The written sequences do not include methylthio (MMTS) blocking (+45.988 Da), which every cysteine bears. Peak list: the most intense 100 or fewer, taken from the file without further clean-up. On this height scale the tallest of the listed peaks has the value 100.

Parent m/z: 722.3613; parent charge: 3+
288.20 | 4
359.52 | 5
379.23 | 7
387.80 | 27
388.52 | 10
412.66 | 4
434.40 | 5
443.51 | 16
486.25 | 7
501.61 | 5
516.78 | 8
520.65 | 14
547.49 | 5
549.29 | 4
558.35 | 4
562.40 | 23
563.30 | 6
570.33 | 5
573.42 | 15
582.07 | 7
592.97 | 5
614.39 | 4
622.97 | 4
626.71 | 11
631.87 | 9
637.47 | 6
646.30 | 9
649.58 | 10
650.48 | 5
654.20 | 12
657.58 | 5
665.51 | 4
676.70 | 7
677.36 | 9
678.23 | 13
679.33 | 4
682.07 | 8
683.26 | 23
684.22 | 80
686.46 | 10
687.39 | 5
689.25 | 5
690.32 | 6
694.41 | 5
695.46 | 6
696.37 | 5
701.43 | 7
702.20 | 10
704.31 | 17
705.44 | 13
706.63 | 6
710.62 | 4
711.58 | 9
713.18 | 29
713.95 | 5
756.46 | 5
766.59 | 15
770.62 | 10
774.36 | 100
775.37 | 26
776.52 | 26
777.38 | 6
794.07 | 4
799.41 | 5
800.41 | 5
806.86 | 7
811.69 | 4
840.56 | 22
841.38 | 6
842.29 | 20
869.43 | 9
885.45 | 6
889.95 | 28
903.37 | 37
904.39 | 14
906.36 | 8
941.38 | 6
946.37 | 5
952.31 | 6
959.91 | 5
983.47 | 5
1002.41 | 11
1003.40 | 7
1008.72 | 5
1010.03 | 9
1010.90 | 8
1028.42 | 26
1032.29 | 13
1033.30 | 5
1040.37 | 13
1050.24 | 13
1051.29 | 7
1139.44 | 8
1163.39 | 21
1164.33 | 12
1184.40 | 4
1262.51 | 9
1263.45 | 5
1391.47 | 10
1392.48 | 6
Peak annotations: y5 562.40, y6 +D 677.36, y7 +P 774.36, y7²⁺ 387.80, y8 +E 903.37, y9 +V 1002.41, y10²⁺ +L 558.35, y12²⁺ +YS 683.26, y15²⁺ +KGE 840.56, y16²⁺ +V 889.95, y17³⁺ +V 626.71, y19³⁺ +GD 684.22, b3 +DGD 288.20, b5 +VV 486.25, b6 +K 614.39, b10 1050.24, b11 +L 1163.39, b12 +V 1262.51, b12²⁺ 631.87, b13 +E 1391.47, b19²⁺ 1010.03, y8-H2O 885.45, b7-NH3 654.20, b9-NH3 946.37, b11-H2O²⁺ 573.42, y5 iso1 563.30, y7 iso1 775.37, y8 iso1 904.39, y9 iso1 1003.40, b10 iso1 1051.29, b11 iso1 1164.33, b12 iso1 1263.45, b13 iso1 1392.48
Proposed sequence: DGDVVKGEYSLVEPDGTTRK (confidence 99%)
Elemental formula: C92H149N25O35
Calculated monoisotopic mass: 2164.0648 Da
Precursor mass error: -1.3 ppm
Explained intensity: 51%
Bond coverage: 13 of 19
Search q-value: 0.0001
Species: Bemisia tabaci

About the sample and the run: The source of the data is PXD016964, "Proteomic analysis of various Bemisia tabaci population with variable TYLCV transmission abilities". Sample: Bemisia tabaci. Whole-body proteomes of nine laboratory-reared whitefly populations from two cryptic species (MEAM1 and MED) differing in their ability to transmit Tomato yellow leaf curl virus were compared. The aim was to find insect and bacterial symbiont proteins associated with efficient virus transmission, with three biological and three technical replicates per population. Recorded for this sample: material: whole adult insects; medium: cotton seedlings. Digestion enzyme: trypsin. Source instrument: LTQ Orbitrap Velos. Fragment masses are of low resolution, good to about 0.5 m/z.